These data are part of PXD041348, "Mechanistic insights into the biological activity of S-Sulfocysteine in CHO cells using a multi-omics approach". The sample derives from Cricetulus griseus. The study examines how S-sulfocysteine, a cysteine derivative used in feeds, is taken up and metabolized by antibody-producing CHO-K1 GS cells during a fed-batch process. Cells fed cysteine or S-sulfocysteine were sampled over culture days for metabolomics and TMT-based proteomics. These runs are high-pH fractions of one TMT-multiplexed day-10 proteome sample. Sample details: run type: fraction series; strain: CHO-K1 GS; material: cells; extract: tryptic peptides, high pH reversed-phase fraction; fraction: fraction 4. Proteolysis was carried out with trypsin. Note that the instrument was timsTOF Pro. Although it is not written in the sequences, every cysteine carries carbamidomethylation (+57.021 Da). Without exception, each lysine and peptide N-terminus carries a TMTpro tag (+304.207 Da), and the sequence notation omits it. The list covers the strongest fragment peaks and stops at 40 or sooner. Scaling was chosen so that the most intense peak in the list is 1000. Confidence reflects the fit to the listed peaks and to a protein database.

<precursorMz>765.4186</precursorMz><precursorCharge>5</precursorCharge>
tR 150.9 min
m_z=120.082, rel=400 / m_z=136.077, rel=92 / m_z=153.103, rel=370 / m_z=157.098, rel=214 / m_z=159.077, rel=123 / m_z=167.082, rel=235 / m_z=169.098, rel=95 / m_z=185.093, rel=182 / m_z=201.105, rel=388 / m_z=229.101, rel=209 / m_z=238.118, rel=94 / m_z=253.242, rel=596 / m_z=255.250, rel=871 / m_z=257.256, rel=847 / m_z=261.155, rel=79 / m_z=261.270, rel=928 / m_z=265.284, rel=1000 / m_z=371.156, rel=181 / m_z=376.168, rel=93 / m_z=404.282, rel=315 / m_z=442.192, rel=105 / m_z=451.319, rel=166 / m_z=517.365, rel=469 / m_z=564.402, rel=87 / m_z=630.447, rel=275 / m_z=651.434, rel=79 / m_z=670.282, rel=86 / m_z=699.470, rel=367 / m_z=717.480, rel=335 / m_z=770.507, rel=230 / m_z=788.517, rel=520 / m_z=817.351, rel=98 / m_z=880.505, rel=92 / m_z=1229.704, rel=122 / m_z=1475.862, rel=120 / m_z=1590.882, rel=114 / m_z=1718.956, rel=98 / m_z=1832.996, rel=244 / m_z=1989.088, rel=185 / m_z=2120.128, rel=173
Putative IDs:
#1 VIISAPSADAPMFVMGVNQDKYDNSLK (99%)
PTMs: only the fixed ones
Calculated mass: 3822.0518 Da
Error: +1.3 ppm
Explained intensity: 43%
Cleavages seen: 16 of 26
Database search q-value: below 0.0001
Neutral mass: 3822.057 Da
Matched peaks:
120.082 Imm-F
136.077 Imm-Y
371.156 internal PSAD
376.168 internal PMF
404.282 b_1
442.192 internal PSADA
451.319 y_1
517.365 b_2
564.402 y_2
630.447 b_3
651.434 y_3
699.470 b_4-H2O
717.480 b_4
770.507 b_5-H2O
788.517 b_5
880.505 y_5
1229.704 b_10
1475.862 y_7
1590.882 y_8
1718.956 y_9
1832.996 y_10
1989.088 y_12
2120.128 y_13